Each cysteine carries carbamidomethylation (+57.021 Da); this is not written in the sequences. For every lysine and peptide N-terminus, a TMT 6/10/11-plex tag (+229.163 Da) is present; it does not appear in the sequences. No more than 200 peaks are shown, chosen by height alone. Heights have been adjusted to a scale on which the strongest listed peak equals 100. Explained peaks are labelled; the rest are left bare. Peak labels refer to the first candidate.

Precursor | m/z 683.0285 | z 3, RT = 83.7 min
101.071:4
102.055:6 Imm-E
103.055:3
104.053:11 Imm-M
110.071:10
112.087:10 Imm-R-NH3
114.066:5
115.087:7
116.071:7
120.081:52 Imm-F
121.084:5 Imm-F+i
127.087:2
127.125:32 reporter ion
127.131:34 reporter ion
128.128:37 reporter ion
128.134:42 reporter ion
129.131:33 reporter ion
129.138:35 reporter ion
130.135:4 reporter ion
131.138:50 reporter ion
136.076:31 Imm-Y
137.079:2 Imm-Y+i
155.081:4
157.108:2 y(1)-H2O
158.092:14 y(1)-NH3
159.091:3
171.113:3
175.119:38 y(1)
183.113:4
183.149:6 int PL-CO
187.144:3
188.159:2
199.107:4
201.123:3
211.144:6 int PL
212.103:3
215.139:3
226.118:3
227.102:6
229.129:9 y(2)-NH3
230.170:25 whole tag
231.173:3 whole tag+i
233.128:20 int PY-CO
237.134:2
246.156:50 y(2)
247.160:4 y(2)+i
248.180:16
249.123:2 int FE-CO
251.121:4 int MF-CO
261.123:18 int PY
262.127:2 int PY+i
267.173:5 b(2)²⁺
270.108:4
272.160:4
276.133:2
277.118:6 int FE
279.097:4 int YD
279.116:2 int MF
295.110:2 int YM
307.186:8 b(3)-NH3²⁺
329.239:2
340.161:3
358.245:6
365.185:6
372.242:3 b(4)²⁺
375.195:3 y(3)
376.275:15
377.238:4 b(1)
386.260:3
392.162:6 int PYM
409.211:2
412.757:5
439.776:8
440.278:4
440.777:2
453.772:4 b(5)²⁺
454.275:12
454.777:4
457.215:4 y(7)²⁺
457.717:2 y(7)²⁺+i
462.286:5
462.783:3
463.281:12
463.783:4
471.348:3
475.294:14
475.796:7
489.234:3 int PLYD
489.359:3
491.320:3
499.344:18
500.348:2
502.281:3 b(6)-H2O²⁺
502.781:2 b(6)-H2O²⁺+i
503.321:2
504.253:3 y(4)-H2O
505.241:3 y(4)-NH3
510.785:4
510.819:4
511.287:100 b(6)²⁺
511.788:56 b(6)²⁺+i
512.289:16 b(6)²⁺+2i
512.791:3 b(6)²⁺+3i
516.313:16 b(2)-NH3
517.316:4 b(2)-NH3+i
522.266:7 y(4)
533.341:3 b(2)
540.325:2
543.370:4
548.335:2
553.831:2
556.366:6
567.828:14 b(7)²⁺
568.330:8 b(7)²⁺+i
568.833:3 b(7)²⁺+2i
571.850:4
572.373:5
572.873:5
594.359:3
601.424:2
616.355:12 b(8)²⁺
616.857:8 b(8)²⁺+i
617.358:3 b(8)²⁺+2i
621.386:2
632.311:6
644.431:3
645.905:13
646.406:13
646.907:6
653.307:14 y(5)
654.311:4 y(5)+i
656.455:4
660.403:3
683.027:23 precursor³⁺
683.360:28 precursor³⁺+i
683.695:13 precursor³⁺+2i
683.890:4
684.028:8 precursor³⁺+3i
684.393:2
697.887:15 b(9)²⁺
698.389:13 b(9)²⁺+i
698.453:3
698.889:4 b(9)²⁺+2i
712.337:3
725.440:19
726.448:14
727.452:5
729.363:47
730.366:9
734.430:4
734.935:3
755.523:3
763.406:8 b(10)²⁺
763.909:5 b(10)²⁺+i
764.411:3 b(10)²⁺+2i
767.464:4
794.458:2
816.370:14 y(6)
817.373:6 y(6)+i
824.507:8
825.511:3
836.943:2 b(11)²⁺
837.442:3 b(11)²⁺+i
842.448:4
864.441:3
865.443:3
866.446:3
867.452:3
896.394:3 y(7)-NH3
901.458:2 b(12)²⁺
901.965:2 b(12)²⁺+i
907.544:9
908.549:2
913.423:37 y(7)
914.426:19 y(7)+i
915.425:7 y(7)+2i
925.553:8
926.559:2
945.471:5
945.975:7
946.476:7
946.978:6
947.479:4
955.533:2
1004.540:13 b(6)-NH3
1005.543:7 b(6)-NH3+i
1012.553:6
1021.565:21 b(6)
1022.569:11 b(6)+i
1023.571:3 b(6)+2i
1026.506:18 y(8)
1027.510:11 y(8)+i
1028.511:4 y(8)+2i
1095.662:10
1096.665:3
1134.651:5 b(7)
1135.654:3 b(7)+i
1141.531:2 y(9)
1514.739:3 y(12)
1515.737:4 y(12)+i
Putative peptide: FRPLYDIPYMFEAR
Match confidence: 0.99
Theoretical neutral mass: 2046.0600 Da | Intensity explained: 69% | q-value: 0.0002 | From protein: Staphylococcal nuclease domain-containing protein (SND1, A0A669EM35) | Protein positions: 390-403 | Protein's organism: Oreochromis niloticus

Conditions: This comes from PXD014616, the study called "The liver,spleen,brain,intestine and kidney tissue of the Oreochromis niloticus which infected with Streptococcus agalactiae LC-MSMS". This sample is of Oreochromis niloticus niloticus origin. Recorded for this sample: fraction: 10. Digestion enzyme: trypsin. Instrument: Q Exactive, HCD.